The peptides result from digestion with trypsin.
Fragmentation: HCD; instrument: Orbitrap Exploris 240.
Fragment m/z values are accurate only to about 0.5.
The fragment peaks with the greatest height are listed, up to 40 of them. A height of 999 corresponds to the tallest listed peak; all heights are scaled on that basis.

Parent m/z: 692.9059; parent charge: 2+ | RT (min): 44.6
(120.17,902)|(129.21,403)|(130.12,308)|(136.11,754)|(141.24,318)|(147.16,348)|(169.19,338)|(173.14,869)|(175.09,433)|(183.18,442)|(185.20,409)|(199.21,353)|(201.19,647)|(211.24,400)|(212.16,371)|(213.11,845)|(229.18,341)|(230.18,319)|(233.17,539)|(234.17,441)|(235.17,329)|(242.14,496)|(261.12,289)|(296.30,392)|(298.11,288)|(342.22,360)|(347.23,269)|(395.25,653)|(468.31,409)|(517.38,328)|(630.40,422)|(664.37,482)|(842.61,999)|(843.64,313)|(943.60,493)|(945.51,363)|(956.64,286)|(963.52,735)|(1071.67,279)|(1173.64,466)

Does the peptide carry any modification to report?
The answer is no.

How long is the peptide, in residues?
It contains 13 residues.

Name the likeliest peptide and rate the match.
ISIQTPDLGLLSK
Estimated probability: 99%

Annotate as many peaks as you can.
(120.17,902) ?|(129.21,403) y1-H2O|(130.12,308) ?|(136.11,754) ?|(141.24,318) ?|(147.16,348) y1|(169.19,338) ?|(173.14,869) a2|(175.09,433) ?|(183.18,442) b2-H2O|(185.20,409) ?|(199.21,353) ?|(201.19,647) b2|(211.24,400) ?|(212.16,371) ?|(213.11,845) ?|(229.18,341) ?|(230.18,319) ?|(233.17,539) ?|(234.17,441) ?|(235.17,329) ?|(242.14,496) ?|(261.12,289) ?|(296.30,392) b3-H2O|(298.11,288) ?|(342.22,360) ?|(347.23,269) y3|(395.25,653) ?|(468.31,409) ?|(517.38,328) y5|(630.40,422) y6|(664.37,482) ?|(842.61,999) y8|(843.64,313) y8 M+1|(943.60,493) y9|(945.51,363) ?|(956.64,286) ?|(963.52,735) ?|(1071.67,279) y10|(1173.64,466) ?